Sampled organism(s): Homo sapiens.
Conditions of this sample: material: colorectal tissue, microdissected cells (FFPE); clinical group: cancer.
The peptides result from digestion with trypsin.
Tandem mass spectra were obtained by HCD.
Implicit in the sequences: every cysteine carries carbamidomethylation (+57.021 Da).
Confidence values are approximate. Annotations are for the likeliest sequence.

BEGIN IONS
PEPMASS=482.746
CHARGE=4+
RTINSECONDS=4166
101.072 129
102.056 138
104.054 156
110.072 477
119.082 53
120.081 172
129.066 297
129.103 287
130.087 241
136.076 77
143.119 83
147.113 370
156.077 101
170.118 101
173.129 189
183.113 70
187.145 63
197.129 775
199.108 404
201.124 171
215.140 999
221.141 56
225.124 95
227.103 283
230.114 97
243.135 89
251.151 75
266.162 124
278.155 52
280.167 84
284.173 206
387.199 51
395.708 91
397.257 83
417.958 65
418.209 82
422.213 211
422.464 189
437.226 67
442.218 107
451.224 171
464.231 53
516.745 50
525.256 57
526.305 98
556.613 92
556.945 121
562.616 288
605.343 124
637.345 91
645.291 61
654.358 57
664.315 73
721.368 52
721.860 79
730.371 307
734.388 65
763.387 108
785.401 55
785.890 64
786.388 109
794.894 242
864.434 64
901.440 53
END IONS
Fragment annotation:
147.11 y1 +K
284.17 y2 +H
397.26 y3 +L
526.31 y4 +E
654.36 y5 +Q
785.40 y6 +M
730.37 y12 2+
794.89 y13 2+ +E
562.62 y14 3+ +P
422.21 y14 4+
243.14 b2 +EI
129.10 y1-H2O
130.09 y1-NH3
266.16 y2-H2O
721.37 y12-H2O 2+
721.86 y12-NH3 2+
785.89 y13-H2O 2+
786.39 y13-NH3 2+
225.12 b2-H2O
451.22 b4-H2O
102.06 a1
215.14 a2
199.11 internal-PE-CO
227.10 internal-PE
251.15 internal-LH
101.07 imm(Q)
104.05 imm(M)
110.07 imm(H)
422.46 y14 4+ M+1
What it could be:
1. EIPETTRTSQMQELHK (99%)
PTMs: none
Molecular formula: C80H134N24O29S
Calculated mass: 1926.9469 Da
Bond coverage: 9 of 15
Precursor neutral mass: 1926.955 Da
Order not shown by the fragments: E1-I2, T5-Q10